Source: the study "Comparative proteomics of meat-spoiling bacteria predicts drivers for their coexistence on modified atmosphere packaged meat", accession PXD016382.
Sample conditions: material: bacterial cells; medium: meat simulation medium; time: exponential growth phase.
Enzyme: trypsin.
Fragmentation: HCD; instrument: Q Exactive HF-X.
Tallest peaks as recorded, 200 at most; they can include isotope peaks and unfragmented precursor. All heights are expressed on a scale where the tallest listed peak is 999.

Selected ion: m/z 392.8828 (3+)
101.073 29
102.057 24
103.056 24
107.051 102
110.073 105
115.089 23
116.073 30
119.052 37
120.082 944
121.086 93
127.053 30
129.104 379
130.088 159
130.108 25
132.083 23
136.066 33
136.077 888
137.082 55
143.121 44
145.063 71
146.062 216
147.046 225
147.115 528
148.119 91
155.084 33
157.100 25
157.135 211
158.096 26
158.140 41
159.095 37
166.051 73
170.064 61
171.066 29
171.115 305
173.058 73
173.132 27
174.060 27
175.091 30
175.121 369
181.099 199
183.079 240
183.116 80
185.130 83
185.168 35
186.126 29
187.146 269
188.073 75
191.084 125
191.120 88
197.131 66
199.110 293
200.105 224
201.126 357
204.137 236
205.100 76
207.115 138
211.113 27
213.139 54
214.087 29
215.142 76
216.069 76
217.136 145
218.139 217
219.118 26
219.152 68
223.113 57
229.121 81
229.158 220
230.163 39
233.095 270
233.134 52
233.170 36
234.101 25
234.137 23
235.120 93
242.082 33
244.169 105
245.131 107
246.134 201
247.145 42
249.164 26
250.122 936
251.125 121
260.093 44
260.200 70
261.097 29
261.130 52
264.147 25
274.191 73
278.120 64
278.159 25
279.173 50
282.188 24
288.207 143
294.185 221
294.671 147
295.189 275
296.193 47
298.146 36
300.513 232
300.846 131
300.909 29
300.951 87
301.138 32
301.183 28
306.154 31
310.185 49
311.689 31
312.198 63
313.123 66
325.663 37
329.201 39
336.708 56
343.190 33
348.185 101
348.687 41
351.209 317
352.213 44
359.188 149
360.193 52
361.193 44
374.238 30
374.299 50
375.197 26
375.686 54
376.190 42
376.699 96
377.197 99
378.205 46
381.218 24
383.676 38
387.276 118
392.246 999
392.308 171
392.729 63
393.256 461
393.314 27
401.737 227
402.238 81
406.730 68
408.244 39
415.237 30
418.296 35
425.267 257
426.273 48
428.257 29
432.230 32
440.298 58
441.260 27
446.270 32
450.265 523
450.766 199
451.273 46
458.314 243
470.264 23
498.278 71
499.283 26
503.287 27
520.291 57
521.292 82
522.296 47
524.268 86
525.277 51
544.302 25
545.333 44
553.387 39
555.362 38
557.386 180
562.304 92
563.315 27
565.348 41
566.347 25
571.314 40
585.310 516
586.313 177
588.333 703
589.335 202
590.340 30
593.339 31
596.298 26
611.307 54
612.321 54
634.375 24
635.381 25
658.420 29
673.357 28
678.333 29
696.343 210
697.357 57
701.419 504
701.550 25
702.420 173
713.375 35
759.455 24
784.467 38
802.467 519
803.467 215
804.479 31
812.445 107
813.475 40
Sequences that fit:
#1 NYPTIYHLR (0.99)
Mods: none
Bond coverage: 7 of 8
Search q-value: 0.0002
Order not shown by the fragments: N1-Y2
What each peak is: 110.073 imm. H; 136.077 imm. Y; 137.082 imm. Y isotope; 158.096 y1-17; 175.121 y1; 213.139 y3^2+; 250.122 a2; 251.125 a2 isotope; 278.120 b2; 288.207 y2; 294.185 int PTI-18; 294.671 y4^2+; 300.513 y7^3+; 300.846 y7^3+ isotope; 312.198 int PTI; 351.209 y5^2+; 378.205 int TIY; 401.737 y6^2+; 402.238 y6^2+ isotope; 408.244 y3-17; 425.267 y3; 426.273 y3 isotope; 441.260 y7-18^2+; 450.265 y7^2+; 450.766 y7^2+ isotope; 588.333 y4; 589.335 y4 isotope; 590.340 y4 2nd isotope; 612.321 int PTIYH; 701.419 y5; 702.420 y5 isotope; 802.467 y6; 803.467 y6 isotope